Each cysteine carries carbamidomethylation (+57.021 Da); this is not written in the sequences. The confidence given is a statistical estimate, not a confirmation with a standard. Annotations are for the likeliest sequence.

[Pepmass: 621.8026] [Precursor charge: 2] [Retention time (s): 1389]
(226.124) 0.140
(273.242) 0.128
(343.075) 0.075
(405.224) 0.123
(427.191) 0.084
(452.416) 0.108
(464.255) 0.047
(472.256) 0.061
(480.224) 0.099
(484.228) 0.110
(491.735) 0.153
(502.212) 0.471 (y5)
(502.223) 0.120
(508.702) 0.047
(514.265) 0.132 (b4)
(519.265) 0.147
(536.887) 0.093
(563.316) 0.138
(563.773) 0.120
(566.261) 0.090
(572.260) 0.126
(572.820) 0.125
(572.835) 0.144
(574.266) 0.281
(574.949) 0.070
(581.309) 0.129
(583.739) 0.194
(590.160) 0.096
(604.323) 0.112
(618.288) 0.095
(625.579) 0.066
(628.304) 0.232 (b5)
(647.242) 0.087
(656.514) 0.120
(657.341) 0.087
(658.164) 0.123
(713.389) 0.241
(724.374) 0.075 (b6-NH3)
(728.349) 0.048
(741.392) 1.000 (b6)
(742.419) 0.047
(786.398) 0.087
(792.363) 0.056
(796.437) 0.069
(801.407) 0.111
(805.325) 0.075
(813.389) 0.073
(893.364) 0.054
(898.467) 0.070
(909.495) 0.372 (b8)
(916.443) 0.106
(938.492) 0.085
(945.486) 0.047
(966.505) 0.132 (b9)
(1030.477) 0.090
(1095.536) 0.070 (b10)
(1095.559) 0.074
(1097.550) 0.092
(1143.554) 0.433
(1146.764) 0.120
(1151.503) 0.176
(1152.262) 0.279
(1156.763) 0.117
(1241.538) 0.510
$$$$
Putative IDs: {"RIEDNLPAGEE": "99%"}
Precursor mass error: +1.5 ppm; Share of listed intensity explained: 27%; Bonds covered: 6 of 10; Protein match: Trafficking protein particle complex subunit 3 (TRAPPC3, O43617); Residues: 170-180; Species: Homo sapiens

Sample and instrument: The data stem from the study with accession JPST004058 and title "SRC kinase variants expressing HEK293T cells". Sample: Homo sapiens. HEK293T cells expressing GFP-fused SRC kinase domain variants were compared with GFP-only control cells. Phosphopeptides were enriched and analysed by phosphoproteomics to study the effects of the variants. For digestion, trypsin was used.